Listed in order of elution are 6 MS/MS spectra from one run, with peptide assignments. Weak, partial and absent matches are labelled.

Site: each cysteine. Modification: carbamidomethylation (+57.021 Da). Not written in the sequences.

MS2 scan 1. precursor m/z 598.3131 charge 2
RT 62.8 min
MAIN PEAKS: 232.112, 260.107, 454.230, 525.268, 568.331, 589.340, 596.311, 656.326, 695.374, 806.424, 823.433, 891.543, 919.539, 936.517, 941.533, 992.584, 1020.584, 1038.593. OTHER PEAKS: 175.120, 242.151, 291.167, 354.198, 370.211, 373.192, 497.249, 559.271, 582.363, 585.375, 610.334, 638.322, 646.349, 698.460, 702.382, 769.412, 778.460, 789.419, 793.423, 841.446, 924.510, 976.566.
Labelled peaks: a_2 232.112, internal IQ 242.151, b_2 260.107, y_3 291.167, internal QVAA 370.211, b_3 373.192, y_4 454.230, y_5 525.268, y_6 596.311, y_7 695.374, y_8 823.433, y_9 936.517
Ranking:
#1 CVIQVAAYGSK [high]
Molecular formula: C52H86N14O16S | Share of listed intensity explained: 41% | Residues the ladder does not order: C1-V2, G9-K11

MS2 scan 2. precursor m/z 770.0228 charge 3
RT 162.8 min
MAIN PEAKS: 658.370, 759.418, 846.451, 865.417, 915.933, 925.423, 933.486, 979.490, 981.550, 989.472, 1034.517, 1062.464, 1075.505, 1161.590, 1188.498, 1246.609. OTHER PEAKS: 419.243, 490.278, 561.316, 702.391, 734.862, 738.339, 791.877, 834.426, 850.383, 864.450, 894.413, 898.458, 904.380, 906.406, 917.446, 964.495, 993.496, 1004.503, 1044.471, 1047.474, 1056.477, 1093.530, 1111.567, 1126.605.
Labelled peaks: none made
Ranking: no reliable match

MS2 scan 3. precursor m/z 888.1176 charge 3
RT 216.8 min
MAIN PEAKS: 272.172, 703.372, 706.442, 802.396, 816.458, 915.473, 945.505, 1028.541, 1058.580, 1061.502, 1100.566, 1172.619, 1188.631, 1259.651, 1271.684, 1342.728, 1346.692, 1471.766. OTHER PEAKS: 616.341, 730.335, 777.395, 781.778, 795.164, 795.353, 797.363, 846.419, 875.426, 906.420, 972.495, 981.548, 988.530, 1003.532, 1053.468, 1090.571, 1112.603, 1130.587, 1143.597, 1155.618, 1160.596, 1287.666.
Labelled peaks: y_5 616.341, y_6 703.372, b_7-H2O 797.363, y_7 816.458, y_8 945.505, y_9 1058.580, y_10-NH3 1155.618, y_10 1172.619, y_11 1271.684, y_12 1342.728, y_13 1471.766
Ranking:
#1 QMTPDEIM[Oxidation]KVEAVNLELSEQALR at M+2 [low]
#2 QM[Oxidation]TPDEIMKVEAVNLELSEQALR at M+2 [very low]

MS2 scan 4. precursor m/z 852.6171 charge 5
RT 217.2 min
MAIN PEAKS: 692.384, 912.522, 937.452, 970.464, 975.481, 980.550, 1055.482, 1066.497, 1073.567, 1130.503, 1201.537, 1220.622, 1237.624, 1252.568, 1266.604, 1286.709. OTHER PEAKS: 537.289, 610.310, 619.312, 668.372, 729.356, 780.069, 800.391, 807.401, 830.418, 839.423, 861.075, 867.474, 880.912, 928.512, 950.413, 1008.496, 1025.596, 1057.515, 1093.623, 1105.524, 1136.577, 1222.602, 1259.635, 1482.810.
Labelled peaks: b_12-H2O(2+) 610.310, b_12(2+) 619.312, y_5 729.356, y_6 800.391, b_16-H2O(2+) 830.418, b_16(2+) 839.423, y_20(3+) 861.075, y_7 937.452, y_14(2+) 950.413, y_23(3+) 975.481, b_9 1008.496, y_16(2+) 1055.482, y_8 1066.497, b_11 1136.577, b_12 1237.624, y_9 1252.568
Ranking:
#1 KVGIEQTHDAGTPITEPM[Oxidation]KVPLLCCDVWEHAYYLDR at M+1 [fairly high]
Molecular formula: C188H289N49O58S3 | Share of listed intensity explained: 42% | Source protein: Superoxide dismutase (BN1205_101410, A0A0F7V5R2) | Taxon: Toxoplasma gondii | Residues the ladder does not order: K1-D9, A10-G11, I14-E16, P17-V20, P21-L22, L23-V27, Y32-R36

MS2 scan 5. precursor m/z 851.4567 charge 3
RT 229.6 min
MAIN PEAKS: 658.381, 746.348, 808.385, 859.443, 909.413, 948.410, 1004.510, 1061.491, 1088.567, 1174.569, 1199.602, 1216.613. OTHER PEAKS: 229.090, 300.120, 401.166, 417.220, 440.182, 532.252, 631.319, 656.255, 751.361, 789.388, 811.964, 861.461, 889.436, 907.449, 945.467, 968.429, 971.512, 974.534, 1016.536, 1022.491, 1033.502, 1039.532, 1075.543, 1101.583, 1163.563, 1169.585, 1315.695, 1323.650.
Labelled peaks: y_6 751.361, y_7 808.385, y_8-H2O 889.436, y_8 907.449, y_9 1004.510, b_10 1016.536, y_10 1075.543, y_12 1323.650
Ranking:
#1 VETGILKAGM[Oxidation]VLTFAPVGLTTECK at M+1 [fairly high]
Molecular formula: C113H191N27O35S2 | Share of listed intensity explained: 30% | Source protein: Elongation factor 1-alpha (BN1205_013060, A0A0F7US18) | Taxon: Toxoplasma gondii | Residues the ladder does not order: V1-M10, V11-L12, T13-F14, L19-K24

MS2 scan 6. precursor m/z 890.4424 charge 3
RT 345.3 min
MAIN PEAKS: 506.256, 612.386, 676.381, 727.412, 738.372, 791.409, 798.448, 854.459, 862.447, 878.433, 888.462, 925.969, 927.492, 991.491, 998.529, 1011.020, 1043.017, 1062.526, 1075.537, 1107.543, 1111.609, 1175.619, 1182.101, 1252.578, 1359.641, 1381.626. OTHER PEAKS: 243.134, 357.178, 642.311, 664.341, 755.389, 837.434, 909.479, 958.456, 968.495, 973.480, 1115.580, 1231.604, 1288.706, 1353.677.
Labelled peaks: b_2 243.134, b_3 357.178, y_6-CH4SO 612.386, b_6 642.311, y_6 676.381, y_7-CH4SO 727.412, b_7-NH3 738.372, b_7 755.389, y_7 791.409, y_8-CH4SO 798.448, b_8-NH3 837.434, b_8 854.459, y_8 862.447, y_9-CH4SO 927.492, y_9-H2O 973.480, y_9 991.491, y_10-CH4SO 998.529, y_19-CH4SO(2+) 1011.020, y_19(2+) 1043.017, y_10 1062.526, y_20-CH4SO(2+) 1075.537, y_20(2+) 1107.543, y_11-CH4SO 1111.609, b_10 1115.580, y_11 1175.619, b_11 1252.578, y_12 1288.706, b_12 1381.626
Ranking:
#1 IENVEGLVNFDEILAEADGIM[Oxidation]IAR with a sodium ion in place of a proton (+21.982 Da); the site is not settled [fairly high]
Source protein: Pyruvate kinase (BN1205_077720, A0A0F7UWM4) | Taxon: Toxoplasma gondii

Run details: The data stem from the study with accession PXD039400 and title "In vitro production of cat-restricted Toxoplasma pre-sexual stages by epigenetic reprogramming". Organisms in this study: Homo sapiens and Toxoplasma gondii RH. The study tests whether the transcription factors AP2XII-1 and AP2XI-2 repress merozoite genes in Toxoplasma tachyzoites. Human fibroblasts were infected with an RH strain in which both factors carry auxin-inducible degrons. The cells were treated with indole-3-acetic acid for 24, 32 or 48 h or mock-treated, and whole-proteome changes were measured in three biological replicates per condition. Proteins were digested with trypsin. Mass spectrometer: Q Exactive HF.